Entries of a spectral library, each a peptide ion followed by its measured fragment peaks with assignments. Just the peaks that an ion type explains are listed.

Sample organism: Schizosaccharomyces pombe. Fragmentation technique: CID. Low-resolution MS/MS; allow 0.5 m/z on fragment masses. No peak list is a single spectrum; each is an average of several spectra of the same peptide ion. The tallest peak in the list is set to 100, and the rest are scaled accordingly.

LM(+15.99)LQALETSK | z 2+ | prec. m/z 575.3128
261.2 16 b2
335.3 10 y3
374.3 8 b3
446.2 4 y4-H2O
464.3 17 y4
474.4 3 a4
484.4 4 b4-H2O
502.4 5 b4
518.8 11 y9^2+
648.3 27 y6
649.4 5 y6 M+1
686.5 8 b6
687.5 3 b6 M+1
758.5 4 y7-H2O
759.4 8 y7-NH3
760.5 3 y7-NH3 M+1
776.4 25 y7
777.5 9 y7 M+1
815.4 5 b7
871.6 3 y8-H2O
889.5 100 y8
890.5 30 y8 M+1
1036.5 3 y9
Estimated confidence: 99%